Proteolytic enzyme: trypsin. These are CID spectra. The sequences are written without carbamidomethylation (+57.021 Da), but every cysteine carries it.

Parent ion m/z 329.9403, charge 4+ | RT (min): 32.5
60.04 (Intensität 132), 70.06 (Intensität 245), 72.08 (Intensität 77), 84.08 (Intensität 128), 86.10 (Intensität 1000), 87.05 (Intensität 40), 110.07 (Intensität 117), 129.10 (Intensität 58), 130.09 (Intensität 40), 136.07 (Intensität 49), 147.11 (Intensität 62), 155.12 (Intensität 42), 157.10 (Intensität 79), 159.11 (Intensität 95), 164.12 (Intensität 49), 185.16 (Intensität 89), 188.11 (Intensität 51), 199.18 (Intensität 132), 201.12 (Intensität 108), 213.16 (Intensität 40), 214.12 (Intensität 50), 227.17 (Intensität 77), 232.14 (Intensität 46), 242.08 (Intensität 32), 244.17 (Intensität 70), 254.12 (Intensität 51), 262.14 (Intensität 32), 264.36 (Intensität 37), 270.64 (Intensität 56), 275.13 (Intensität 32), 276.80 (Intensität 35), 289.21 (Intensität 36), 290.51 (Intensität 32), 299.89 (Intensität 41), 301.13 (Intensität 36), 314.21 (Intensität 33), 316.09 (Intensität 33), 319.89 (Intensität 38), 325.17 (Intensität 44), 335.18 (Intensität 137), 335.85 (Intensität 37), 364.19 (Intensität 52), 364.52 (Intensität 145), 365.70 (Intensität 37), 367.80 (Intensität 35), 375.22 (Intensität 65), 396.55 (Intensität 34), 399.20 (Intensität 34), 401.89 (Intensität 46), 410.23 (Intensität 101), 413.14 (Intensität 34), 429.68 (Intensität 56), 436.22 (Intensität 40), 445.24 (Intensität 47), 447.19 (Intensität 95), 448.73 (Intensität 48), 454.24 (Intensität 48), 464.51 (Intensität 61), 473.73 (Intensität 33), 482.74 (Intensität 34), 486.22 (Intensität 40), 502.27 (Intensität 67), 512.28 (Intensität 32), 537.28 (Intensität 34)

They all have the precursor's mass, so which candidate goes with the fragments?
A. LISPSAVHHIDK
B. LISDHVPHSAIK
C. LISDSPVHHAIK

Pick A, LISPSAVHHIDK. Series b and y, matched ions: 13 for A, 7 for B and 7 for C.

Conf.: secure, 99%
Annotation:
* 147.11 = y1+
* 262.14 = y2+
* 375.22 = y3+
* 188.11 = y3++
* 512.28 = y4+
* 325.17 = y5++
* 410.23 = y7++
* 502.27 = y9++
* 335.18 = y9+++
* 364.19 = y10+++
* 401.89 = y11+++
* 227.17 = b2+
* 314.21 = b3+
* 129.10 = y1-H2O+
* 130.09 = y1-NH3+
* 365.70 = y6-H2O++
* 445.24 = y8-NH3++
* 537.28 = y10-NH3++
* 199.18 = a2+
* 201.12 = IS internal
* 275.13 = HH internal
* 60.04 = imm(S)
* 70.06 = imm(P)
* 72.08 = imm(V)
* 84.08 = imm(K-NH3)
* 86.10 = imm(L/I)
* 110.07 = imm(H)